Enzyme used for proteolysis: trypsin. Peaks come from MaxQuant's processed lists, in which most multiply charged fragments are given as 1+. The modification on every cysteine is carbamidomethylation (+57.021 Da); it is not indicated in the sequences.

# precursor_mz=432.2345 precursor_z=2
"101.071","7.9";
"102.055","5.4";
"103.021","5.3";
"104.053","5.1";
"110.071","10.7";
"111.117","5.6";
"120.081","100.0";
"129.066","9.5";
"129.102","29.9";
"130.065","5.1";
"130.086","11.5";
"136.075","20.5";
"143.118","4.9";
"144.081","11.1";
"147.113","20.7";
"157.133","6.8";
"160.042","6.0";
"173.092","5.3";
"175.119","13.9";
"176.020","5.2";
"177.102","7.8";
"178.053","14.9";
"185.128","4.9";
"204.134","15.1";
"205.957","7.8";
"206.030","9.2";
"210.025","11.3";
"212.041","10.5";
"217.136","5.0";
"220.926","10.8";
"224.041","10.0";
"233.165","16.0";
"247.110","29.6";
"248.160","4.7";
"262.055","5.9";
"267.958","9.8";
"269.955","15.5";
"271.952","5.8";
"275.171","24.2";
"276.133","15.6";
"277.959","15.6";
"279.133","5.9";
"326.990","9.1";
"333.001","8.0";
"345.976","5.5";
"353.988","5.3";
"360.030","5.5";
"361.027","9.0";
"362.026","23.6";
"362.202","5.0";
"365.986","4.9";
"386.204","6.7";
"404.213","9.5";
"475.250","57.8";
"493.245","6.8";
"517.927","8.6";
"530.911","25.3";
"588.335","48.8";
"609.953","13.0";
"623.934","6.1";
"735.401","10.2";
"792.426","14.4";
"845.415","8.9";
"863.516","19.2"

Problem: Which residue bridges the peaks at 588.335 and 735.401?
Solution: The gap is 147.066, which matches phenylalanine (F), residue mass 147.068.

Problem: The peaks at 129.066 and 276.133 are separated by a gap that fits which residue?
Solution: The step is 147.067; phenylalanine (F) has residue mass 147.068 and matches it.

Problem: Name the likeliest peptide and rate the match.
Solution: AGFLAEAGK (almost certain)

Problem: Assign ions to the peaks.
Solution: 120.081 is imm(F), 475.250 is y5, 588.335 is y6, 129.102 is y1-H2O, 275.171 is y3, 147.113 is y1, 276.133 is b3, 204.134 is y2, 792.426 is y8, 130.086 is y1-NH3, 735.401 is y7, 129.066 is b2, 404.213 is y4, 101.071 is a2, 157.133 is int(LA-CO), 386.204 is y4-H2O, 102.055 is imm(E), 185.128 is int(LA)

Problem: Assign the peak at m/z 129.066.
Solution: Ion b2 is the peak at m/z 129.066: the first 2 residues (AG), charge 1+.